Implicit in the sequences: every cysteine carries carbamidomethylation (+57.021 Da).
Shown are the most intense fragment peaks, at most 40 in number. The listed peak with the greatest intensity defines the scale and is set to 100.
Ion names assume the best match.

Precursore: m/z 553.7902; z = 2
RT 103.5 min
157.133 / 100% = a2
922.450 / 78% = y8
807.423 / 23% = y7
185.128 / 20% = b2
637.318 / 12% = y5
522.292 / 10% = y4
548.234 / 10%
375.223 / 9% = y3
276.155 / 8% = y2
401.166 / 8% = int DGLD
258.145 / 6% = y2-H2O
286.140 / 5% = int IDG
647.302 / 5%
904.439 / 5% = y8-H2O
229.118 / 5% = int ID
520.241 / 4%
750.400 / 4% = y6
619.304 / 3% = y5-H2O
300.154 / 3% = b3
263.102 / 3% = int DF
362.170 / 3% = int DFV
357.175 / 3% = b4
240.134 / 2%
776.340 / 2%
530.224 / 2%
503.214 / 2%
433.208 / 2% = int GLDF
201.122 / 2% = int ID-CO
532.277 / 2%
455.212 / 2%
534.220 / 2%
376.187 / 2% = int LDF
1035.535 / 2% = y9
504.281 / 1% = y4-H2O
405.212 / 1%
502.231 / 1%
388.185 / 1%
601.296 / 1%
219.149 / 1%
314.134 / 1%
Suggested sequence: AIDGLDFVEK
Certainty: 99%
Modified residues: none
Molecular formula: C50H79N11O17
Precursor error: +0.3 ppm
Explained intensity: 89%
Observed mass: 1105.566 Da
Order not shown by the fragments: E9-K10

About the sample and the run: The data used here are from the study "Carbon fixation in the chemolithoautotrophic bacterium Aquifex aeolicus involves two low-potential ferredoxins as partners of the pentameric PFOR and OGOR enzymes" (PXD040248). Organism(s): Aquifex aeolicus. Conditions of this sample: strain: VF5; material: cells; medium: SME mineral medium with H2/CO2 and thiosulfate; time: late exponential phase; extract: soluble fraction. Digestion was done with trypsin. Instrument: Q Exactive; fragmentation: HCD.